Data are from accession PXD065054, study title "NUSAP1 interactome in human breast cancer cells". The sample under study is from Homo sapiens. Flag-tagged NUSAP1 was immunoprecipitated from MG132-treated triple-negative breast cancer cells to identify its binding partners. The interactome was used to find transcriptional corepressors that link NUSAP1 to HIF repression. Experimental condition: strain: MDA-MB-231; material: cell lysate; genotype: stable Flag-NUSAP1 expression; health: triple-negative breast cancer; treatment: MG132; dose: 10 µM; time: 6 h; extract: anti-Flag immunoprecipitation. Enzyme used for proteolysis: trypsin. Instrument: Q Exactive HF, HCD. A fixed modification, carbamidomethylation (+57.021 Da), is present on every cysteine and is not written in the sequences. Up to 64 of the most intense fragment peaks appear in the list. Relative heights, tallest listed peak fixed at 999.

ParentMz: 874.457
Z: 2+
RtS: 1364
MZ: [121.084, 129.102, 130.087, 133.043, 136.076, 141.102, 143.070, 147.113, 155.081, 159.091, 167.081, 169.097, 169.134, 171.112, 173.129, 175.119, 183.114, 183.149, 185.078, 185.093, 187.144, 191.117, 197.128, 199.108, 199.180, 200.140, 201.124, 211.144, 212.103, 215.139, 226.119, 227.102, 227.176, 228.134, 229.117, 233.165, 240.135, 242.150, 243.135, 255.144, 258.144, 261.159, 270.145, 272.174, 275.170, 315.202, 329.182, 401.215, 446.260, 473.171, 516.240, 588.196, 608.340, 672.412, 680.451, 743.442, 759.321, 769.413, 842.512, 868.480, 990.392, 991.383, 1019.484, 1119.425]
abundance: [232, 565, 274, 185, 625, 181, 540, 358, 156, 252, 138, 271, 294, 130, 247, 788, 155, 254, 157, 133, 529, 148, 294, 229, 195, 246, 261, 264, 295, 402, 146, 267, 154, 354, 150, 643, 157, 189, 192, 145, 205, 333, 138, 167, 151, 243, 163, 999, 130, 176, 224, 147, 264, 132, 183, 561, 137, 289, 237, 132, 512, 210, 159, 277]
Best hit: FLTTCYQLLGYLQK
Estimated probability: 0.90
Formula: C82H126N18O22S
Calculated mass: 1746.9015 Da
Explained intensity: 21%
Source protein: Unhealthy ribosome biogenesis protein 2 homolog (URB2, Q14146)
Taxon: Homo sapiens
Precursor neutral mass: 1746.899 Da
Labelled peaks: y1-18 at 129.102; y1-17 at 130.087; Imm-C(cam) at 133.043; Imm-Y at 136.076; y1 at 147.113; a2 at 233.165; y2-17 at 258.144; b2 at 261.159; y2 at 275.170; y5 at 608.340